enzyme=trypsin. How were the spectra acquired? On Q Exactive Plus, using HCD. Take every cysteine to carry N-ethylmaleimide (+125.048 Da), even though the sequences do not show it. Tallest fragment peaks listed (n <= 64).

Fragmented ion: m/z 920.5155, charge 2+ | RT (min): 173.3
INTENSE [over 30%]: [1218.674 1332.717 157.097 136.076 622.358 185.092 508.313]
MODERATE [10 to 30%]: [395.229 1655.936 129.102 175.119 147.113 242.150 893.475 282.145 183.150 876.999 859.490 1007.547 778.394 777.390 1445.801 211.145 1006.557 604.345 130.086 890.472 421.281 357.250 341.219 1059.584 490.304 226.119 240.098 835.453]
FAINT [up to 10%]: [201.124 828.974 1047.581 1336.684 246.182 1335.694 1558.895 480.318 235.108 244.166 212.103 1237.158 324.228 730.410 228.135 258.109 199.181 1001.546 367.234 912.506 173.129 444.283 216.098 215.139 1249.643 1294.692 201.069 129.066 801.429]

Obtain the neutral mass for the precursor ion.
Applying (m/z − 1.00728) × 2 yields 1839.016 Da.

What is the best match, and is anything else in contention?
* SPPLLNPYVTTNVSPLK (0.99)

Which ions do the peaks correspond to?
1218.674 [y11]; 1332.717 [y12]; 157.097 [a2]; 136.076 [imm Y]; 622.358 [b6]; 185.092 [b2]; 508.313 [b5]; 395.229 [b4]; 1655.936 [y15]; 129.102 [y1-H2O]; 147.113 [y1]; 282.145 [b3]; 183.150 [int. PL-CO]; 876.999 [y16²⁺]; 859.490 [y8]; 1445.801 [y13]; 211.145 [int. PL]; 604.345 [b6-H2O]; 130.086 [y1-NH3]; 421.281 [int. PPLL]; 357.250 [y3]; 341.219 [int. LLN]; 490.304 [b5-H2O]; 201.124 [int. VT]; 1558.895 [y14]; 480.318 [a5]; 212.103 [int. NP]; 324.228 [int. PLL]; 228.135 [int. LN]; 367.234 [a4]; 173.129 [int. VT-CO]; 444.283 [y4]; 216.098 [int. TN]